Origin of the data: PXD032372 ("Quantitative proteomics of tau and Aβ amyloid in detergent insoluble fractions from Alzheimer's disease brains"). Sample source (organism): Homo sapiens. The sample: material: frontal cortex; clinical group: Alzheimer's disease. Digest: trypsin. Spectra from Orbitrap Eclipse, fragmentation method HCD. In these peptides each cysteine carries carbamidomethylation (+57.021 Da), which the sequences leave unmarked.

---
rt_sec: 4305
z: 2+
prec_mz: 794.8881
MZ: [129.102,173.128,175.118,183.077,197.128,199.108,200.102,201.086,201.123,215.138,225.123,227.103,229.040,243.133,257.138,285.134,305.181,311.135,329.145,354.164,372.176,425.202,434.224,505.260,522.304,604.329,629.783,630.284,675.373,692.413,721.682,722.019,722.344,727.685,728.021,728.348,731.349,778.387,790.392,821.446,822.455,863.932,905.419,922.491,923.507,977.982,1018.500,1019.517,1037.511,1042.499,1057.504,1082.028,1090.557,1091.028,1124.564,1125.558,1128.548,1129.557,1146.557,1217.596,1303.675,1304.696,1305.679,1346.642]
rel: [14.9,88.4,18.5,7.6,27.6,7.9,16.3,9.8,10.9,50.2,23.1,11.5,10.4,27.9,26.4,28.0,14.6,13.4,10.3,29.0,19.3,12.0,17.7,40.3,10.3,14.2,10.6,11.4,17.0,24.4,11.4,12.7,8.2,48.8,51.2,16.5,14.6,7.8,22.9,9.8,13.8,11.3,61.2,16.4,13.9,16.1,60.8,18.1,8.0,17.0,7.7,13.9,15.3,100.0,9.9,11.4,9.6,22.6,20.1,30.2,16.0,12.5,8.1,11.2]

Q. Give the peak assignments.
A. 305.18 -> y3, 434.22 -> y4, 505.26 -> y5, 604.33 -> y6, 675.37 -> y7, 790.39 -> y8, 905.42 -> y9, 1018.50 -> y10, 1146.56 -> y11, 1217.60 -> y12, 1346.64 -> y13, 243.13 -> b2, 372.18 -> b3, 129.10 -> y1-18, 1128.55 -> y11-18, 225.12 -> b2-18, 354.16 -> b3-18, 425.20 -> b4-18, 215.14 -> a2, 311.14 -> internal EAQ-18, 329.15 -> internal EAQ

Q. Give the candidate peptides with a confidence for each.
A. ELEAQLDDAVAEASK (confidence 0.99)

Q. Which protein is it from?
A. Serine/threonine-protein kinase MRCK beta (CDC42BPB, Q9Y5S2), residues 628 to 642.

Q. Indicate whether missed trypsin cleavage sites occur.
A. No.

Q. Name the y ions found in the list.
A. y3, y4, y5, y6, y7, y8, y9, y10, y11, y12 and y13.

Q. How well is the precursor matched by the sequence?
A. The calculated value is m/z 794.8887, and the resulting error is -0.7 ppm.